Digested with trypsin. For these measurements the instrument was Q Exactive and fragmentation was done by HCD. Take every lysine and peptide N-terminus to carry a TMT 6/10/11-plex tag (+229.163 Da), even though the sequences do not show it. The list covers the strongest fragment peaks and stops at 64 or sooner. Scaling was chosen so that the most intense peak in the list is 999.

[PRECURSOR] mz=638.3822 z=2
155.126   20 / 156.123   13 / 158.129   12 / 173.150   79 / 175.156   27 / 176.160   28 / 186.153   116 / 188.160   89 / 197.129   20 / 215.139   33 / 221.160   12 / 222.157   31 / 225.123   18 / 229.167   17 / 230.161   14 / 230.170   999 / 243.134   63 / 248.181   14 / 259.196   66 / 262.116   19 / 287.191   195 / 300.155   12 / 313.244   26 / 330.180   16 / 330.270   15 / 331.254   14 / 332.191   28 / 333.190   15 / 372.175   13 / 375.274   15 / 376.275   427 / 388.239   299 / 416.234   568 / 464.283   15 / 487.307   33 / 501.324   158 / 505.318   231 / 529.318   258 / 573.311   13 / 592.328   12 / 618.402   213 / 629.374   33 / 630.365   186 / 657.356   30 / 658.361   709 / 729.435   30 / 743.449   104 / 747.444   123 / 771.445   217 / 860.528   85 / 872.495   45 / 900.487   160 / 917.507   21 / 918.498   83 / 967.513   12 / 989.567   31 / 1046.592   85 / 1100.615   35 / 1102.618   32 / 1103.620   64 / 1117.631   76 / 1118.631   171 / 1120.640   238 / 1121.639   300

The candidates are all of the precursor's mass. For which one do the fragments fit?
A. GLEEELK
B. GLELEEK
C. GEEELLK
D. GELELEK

D, which is GELELEK. For the b and y ions, the match counts are 8 for A, 8 for B, 6 for C and 12 for D.

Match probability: 99%
Identified fragments: 215.139: int. EL-CO | 225.123: int. EL-H2O | 230.170: cleaved tag | 243.134: int. EL | 259.196: a1 | 287.191: b1 | 372.175: int. ELE | 376.275: y1 | 388.239: a2 | 416.234: b2 | 487.307: y2-H2O | 501.324: a3 | 505.318: y2 | 529.318: b3 | 618.402: y3 | 629.374: parent-H2O 2+ | 630.365: a4 | 658.361: b4 | 729.435: y4-H2O | 743.449: a5 | 747.444: y4 | 771.445: b5 | 860.528: y5 | 872.495: a6 | 900.487: b6 | 989.567: y6